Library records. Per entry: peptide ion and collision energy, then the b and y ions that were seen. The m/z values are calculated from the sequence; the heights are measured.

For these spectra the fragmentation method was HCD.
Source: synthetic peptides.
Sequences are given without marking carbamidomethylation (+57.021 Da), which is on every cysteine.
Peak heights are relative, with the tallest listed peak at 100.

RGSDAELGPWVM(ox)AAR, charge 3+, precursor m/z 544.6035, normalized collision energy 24
{175.12, 2} (y1+)
{232.62, 1} (y4++)
{244.12, 1} (b5++)
{246.16, 3} (y2+)
{282.15, 4} (y5++)
{308.64, 3} (b6++)
{317.19, 5} (y3+)
{365.18, 9} (b7++)
{375.19, 3} (y6++)
{393.69, 10} (b8++)
{416.19, 3} (b4+)
{423.72, 100} (y7++)
{442.22, 3} (b9++)
{452.23, 36} (y8++)
{464.23, 20} (y4+)
{487.23, 7} (b5+)
{508.77, 6} (y9++)
{535.26, 5} (b10++)
{563.30, 22} (y5+)
{573.29, 1} (y10++)
{584.79, 3} (b11++)
{616.27, 57} (b6+)
{658.31, 2} (b12++)
{693.83, 1} (b13++)
{729.35, 27} (b14++)
{729.35, 27} (b7+)
{749.38, 14} (y6+)
{786.37, 53} (b8+)
{846.43, 26} (y7+)
{883.43, 1} (b9+)
{903.45, 16} (y8+)
{1016.53, 2} (y9+)
{1069.51, 4} (b10+)
{1168.57, 1} (b11+)

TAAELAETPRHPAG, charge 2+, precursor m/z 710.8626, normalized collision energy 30
{173.09, 38} (b2+)
{244.13, 82} (y3+)
{368.20, 2} (y7++)
{373.17, 46} (b4+)
{381.19, 5} (y4+)
{468.24, 18} (y9++)
{486.26, 18} (b5+)
{520.77, 2} (b10++)
{524.78, 11} (y10++)
{537.29, 3} (y5+)
{557.29, 8} (b6+)
{589.30, 14} (y11++)
{624.82, 26} (y12++)
{634.34, 64} (y6+)
{637.83, 2} (b12++)
{660.34, 7} (y13++)
{673.35, 9} (b13++)
{686.34, 5} (b7+)
{735.39, 47} (y7+)
{787.38, 4} (b8+)
{864.43, 62} (y8+)
{935.47, 100} (y9+)
{1040.54, 6} (b10+)
{1048.55, 48} (y10+)
{1177.60, 39} (y11+)
{1248.63, 11} (y12+)

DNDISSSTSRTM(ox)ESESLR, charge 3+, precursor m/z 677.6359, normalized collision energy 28
{175.12, 2} (y1+)
{230.08, 12} (b2+)
{345.10, 39} (b3+)
{375.24, 2} (y3+)
{458.19, 4} (b4+)
{484.72, 1} (y8++)
{504.28, 1} (y4+)
{545.22, 1} (b5+)
{562.77, 1} (y9++)
{591.31, 2} (y5+)
{606.29, 3} (y10++)
{656.81, 6} (y11++)
{700.33, 11} (y12++)
{720.35, 1} (y6+)
{743.84, 23} (y13++)
{787.36, 100} (y14++)
{843.90, 17} (y15++)
{901.42, 15} (y16++)
{968.44, 1} (y8+)

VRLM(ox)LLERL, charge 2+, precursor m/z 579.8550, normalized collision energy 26
{132.10, 14} (y1+)
{256.18, 23} (b2+)
{288.20, 53} (y2+)
{514.31, 100} (b8++)
{516.30, 12} (b4+)
{530.32, 28} (y8++)
{530.33, 28} (y4+)
{629.38, 16} (b5+)
{643.41, 18} (y5+)
{742.46, 38} (b6+)
{790.45, 14} (y6+)
{871.51, 69} (b7+)
{903.53, 53} (y7+)